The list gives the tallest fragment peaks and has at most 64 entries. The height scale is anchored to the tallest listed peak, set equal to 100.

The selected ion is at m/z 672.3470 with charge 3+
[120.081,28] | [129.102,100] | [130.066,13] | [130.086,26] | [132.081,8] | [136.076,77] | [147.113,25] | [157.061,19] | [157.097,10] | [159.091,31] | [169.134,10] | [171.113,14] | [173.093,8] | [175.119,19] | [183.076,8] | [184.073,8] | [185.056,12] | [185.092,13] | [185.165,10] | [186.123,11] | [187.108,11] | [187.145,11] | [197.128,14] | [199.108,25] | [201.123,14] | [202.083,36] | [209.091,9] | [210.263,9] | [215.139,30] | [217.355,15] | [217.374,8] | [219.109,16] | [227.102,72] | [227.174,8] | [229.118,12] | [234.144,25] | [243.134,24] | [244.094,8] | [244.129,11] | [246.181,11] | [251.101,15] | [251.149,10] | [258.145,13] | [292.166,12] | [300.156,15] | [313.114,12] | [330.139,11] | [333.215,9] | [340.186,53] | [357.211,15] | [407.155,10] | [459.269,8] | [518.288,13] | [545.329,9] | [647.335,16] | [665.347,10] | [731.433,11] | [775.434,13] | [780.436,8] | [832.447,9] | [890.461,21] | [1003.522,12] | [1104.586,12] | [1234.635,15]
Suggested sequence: SNQPELLETIDKEGQVSK
ID confidence: 50%
Other possibilities: SNQPEILETIDKEGQVSK (confidence 50%)
Peak assignments, taking the likeliest candidate: 129.102 is y1-H2O+, 130.086 is y1-NH3+, 147.113 is y1+, 184.073 is b2-H2O+, 185.056 is b2-NH3+, 202.083 is b2+, 234.144 is y2+, 313.114 is b3-NH3+, 330.139 is b3+, 333.215 is y3+, 340.186 is int PEL, 357.211 is int IDK, 518.288 is y5+, 647.335 is y6+, 665.347 is y12-NH3++, 775.434 is y7+, 890.461 is y8+, 1003.522 is y9+, 1104.586 is y10+

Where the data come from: Experimental condition: material: conidial surface peptides (trypsin shaving); medium: potato dextrose agar. Enzyme used for proteolysis: trypsin. The mass spectrometer used for acquisition was Q Exactive HF.